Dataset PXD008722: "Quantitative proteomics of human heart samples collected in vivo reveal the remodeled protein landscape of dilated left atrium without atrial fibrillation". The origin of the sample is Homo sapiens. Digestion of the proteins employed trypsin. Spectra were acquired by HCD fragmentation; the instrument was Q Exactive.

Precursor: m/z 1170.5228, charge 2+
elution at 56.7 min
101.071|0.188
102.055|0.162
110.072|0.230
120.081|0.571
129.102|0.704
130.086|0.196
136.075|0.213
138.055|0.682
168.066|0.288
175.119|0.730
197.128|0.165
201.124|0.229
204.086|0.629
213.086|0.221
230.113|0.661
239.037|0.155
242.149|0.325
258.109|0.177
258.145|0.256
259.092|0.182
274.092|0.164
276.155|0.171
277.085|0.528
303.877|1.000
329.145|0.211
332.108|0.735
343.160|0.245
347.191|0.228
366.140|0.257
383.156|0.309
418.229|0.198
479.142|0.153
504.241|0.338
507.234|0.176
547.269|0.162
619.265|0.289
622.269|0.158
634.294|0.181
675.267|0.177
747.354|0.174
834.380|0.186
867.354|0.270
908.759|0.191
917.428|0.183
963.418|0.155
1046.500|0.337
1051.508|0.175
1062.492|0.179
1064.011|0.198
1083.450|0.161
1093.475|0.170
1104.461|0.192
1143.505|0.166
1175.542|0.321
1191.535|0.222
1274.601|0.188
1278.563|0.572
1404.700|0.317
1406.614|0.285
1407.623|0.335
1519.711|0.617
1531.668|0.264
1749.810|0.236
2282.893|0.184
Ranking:
- M[+15.9949]ESDLTQLQSEVEEAVQECR [confident, 99%]
Mods: oxidation on M1; Formula: C93H154N26O40S2; Monoisotopic mass: 2339.0257 Da; Error: +2.3 ppm; Explained intensity: 30%; Source protein: Myosin-6 (MYH6, P13533); Location: 1732-1751; Order taken from the database: M1-E2, S3-D4, L5-Q7, E14-A15, V16-C19
Labelled peaks: ESD internal = 332.11 | y1 = 175.12 | y13 = 1519.71 | b11 = 1278.56 | b2 = 277.09 | y12 13C = 1407.62 | y12 = 1406.61 | y10 = 1191.54 | b2-CH4SO = 213.09 | immonium Q = 101.07 | y7 = 834.38 | y5 = 634.29 | b9 = 1062.49 | b6-H2O = 675.27 | immonium E = 102.06 | y8 = 963.42 | b4 = 479.14